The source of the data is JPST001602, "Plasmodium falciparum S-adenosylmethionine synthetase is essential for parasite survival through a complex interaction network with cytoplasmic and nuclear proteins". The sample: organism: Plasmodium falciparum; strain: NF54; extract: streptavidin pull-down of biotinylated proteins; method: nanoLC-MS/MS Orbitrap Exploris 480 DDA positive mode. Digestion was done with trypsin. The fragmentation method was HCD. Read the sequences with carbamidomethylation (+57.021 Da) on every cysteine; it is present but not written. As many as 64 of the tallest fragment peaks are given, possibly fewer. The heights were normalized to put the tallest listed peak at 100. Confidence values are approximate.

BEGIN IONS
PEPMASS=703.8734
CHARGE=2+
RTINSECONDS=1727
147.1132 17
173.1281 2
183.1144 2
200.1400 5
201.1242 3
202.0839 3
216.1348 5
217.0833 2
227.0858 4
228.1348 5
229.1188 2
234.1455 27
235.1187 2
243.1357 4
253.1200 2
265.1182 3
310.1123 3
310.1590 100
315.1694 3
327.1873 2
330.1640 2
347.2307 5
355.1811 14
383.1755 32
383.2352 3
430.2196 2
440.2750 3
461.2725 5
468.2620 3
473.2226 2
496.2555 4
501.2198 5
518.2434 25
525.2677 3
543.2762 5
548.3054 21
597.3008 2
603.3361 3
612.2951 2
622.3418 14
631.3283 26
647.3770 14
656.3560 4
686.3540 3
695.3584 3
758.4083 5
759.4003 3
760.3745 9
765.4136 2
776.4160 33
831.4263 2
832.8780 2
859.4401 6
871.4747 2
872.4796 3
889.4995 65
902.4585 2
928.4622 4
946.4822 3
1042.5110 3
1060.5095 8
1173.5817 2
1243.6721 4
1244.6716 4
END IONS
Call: YK[Biotin]IEVSNLSK, strong
Mods: biotinylation on K2
Calculated mass: 1405.7275 Da
Share of listed intensity explained: 62%
Bond coverage: 9 of 9
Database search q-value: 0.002
What each peak is: y1 (147.1132) | internal LS-CO (173.1281) | internal LS-H2O (183.1144) | internal NL-CO (200.1400) | internal LS (201.1242) | internal SN (202.0839) | y2-H2O (216.1348) | internal NL (228.1348) | internal EV (229.1188) | y2 (234.1455) | internal IE (243.1357) | internal SNL (315.1694) | y3 (347.2307) | b5 2+ (430.2196) | y4 (461.2725) | internal K[Biotin]I (468.2620) | b2-NH3 (501.2198) | b2 (518.2434) | y5 (548.3054) | a3 (603.3361) | y9 2+ (622.3418) | b3 (631.3283) | y6 (647.3770) | p-NH3 2+ (695.3584) | y7-H2O (758.4083) | b4 (760.3745) | y7 (776.4160) | b5 (859.4401) | y8-NH3 (872.4796) | y8 (889.4995) | b6-H2O (928.4622) | b7-H2O (1042.5110) | b7 (1060.5095) | y9 (1243.6721) | y9 13C (1244.6716)